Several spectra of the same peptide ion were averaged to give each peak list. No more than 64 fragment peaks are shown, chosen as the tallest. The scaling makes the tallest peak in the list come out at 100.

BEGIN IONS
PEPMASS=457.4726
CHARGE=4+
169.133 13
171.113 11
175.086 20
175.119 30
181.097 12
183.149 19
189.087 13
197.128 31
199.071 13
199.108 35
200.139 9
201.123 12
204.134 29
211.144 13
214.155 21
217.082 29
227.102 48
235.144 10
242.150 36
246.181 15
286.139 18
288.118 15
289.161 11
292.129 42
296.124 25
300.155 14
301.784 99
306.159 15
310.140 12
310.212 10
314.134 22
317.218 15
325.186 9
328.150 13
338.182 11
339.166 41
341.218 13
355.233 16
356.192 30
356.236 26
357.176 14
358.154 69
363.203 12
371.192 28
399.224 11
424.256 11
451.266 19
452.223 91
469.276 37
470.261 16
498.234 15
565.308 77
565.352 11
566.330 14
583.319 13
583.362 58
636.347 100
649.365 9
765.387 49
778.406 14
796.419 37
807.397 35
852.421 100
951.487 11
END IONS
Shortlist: {"QINLPT[Phospho]EVSEAIYNR": "85%", "QINLPTEVS[Phospho]EAIYNR": "15%"}
PTMs: phosphorylation on T6 | Chemical formula: C76H124N21O29P | Matched intensity: 48% | Protein match: Modulator of FtsH protease HflC (hflC, P0ABC3) | Order taken from the database: Q1-I2, T6-E7
Matched peaks under the best match: y1 = 175.119 | int(LP-CO) = 183.149 | int(SE-CO) = 189.087 | int(SE-H2O) = 199.071 | int(LP) = 211.144 | a2 = 214.155 | int(SE) = 217.082 | b2 = 242.150 | int(SEA) = 288.118 | y2 = 289.161 | int(NLP) = 325.186 | b3-H2O = 338.182 | b3-NH3 = 339.166 | int(INL) = 341.218 | b3 = 356.192 | b4-H2O = 451.266 | y3 = 452.223 | b4 = 469.276 | y4 = 565.308 | b5 = 566.330 | y5 = 636.347 | b6-H3PO4 = 649.365 | y6 = 765.387 | b7-H3PO4 = 778.406 | y7 = 852.421 | y8 = 951.487

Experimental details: Sample species: Escherichia coli. Note that fragmentation was by HCD.